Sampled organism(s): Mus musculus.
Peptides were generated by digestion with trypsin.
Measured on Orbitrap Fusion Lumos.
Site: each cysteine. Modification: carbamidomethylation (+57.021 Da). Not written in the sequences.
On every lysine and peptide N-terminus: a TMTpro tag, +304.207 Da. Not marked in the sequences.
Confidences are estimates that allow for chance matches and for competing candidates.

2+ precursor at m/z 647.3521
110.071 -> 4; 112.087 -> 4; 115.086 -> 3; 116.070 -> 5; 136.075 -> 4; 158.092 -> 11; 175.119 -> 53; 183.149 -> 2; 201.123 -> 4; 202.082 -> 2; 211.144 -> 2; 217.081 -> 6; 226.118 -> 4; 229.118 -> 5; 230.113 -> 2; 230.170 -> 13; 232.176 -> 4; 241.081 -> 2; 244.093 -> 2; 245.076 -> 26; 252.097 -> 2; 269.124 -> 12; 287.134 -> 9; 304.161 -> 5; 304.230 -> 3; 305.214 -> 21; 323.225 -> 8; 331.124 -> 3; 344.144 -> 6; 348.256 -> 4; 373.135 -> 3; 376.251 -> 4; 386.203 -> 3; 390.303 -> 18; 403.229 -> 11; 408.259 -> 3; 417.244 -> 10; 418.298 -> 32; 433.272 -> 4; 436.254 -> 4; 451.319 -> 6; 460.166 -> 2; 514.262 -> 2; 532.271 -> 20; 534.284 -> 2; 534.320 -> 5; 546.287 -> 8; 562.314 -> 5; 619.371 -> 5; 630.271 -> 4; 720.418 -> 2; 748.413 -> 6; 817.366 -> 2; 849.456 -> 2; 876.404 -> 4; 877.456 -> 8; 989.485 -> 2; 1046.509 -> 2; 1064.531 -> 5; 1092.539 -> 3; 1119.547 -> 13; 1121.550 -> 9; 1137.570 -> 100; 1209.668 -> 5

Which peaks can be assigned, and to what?
112.09 = immonium R-NH3, 158.09 = y1-NH3+, 175.12 = y1+, 287.13 = y2-NH3+, 304.16 = y2+, 305.21 = tag ion, 331.12 = internal SNE, 373.14 = internal NEE, 390.30 = a1+, 417.24 = y3+, 418.30 = b1+, 460.17 = internal SNEE, 546.29 = y4+, 619.37 = b3+, 720.42 = a4+, 748.41 = b4+, 849.46 = a5+, 876.40 = y7+, 877.46 = b5+

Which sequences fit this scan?
LSNEELER [0.99]

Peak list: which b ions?
b1, b3, b4 and b5.

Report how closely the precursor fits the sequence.
The mass error is 0.0 ppm, as the calculated m/z is 647.3521.